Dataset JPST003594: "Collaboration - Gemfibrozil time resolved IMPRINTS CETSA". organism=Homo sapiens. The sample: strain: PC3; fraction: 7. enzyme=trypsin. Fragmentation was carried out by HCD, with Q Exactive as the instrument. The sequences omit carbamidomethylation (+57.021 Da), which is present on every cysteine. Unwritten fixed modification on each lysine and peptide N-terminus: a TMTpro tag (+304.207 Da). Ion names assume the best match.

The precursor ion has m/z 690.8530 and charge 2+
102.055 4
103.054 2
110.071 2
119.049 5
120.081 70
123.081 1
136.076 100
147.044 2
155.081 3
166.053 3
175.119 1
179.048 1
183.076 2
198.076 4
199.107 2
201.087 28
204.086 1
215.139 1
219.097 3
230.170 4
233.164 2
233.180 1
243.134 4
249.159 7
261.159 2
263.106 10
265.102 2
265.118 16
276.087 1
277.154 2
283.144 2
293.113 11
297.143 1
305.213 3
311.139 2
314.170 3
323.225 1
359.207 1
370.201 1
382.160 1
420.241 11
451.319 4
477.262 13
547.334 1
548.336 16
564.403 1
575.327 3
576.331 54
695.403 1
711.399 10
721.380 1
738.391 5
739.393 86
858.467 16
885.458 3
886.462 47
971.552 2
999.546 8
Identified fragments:
  219.097 y2 +EA
  382.160 y3 +Y
  420.241 b1 +D
  477.262 b2 +G
  576.331 b3 +V
  739.393 b4 +Y
  886.462 b5 +F
  999.546 b6 +L
  201.087 y2-H2O
  721.380 b4-H2O
  548.336 a3
  711.399 a4
  858.467 a5
  971.552 a6
  233.164 internal FL-CO
  249.159 internal LY-CO
  261.159 internal FL
  265.118 internal YE-CO
  277.154 internal LY
  283.144 internal YF-CO
  293.113 internal YE
  311.139 internal YF
  102.055 imm(E)
  120.081 imm(F)
  136.076 imm(Y)
  305.213 tag ion
Possible peptides:
- DGVYFLYEA [0.99]
Elemental formula: C60[13C]7H94N10[15N]2O19 | Monoisotopic mass: 1379.6934 Da | Precursor error: -1.4 ppm | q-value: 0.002 | From protein: Adenylosuccinate synthetase isozyme 2 (ADSS2, P30520) | Position in protein: 233-241 | Taxon: Homo sapiens | Measured neutral mass: 1379.691 Da | Cleavage: one end was not made by the enzyme | Order taken from the database: E8-A9